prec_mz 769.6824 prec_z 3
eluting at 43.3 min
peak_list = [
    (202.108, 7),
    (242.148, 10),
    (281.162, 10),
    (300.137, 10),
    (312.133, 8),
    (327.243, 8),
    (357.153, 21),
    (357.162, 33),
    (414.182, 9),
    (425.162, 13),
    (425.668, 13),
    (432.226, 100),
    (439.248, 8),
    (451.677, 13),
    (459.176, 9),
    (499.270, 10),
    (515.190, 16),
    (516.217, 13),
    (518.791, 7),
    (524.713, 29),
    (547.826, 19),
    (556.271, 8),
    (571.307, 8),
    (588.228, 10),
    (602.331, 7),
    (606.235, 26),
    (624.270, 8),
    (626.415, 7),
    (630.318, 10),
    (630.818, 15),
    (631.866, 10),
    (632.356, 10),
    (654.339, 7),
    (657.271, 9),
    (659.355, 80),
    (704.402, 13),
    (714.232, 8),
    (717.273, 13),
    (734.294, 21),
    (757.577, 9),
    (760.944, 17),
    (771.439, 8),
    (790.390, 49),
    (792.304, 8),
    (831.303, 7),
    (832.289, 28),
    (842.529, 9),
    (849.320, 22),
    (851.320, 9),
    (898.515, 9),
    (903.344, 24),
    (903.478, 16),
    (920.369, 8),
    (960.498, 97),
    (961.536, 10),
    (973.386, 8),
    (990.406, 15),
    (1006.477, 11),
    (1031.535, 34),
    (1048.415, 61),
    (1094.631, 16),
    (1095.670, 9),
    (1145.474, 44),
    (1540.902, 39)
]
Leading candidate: QAQM(ox)MQDAAGPMAGLMGGLPGMK (more likely than not) / QAQMM(ox)QDAAGPMAGLMGGLPGMK (less likely)
Positional isomers that this scan does not fully resolve.
Taxon: Caulobacter vibrioides | Measured neutral mass: 2306.025 Da
Labelled peaks for the leading candidate:
y4: 432.226
y10: 960.498
y7: 659.355
b10: 1048.415
y8: 790.390
b11: 1145.474
y11: 1031.535
b7-NH3: 832.289
b5: 606.235
b7: 849.320
b6: 734.294
y9: 903.478
y13(2+) 13C: 630.818
b6-NH3: 717.273
y13(2+): 630.318
PMA internal: 300.137
AGL internal: 242.148
b5-H2O: 588.228
b9-H2O: 973.386
b7-H2O: 831.303
y6: 602.331

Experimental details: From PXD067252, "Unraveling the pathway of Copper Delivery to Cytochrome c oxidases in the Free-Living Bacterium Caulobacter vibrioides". The sample originates from Caulobacter vibrioides NA1000. The sample: strain: NA1000; material: whole cells. The protein sample was treated with trypsin for digestion. Instrument used: timsTOF Pro.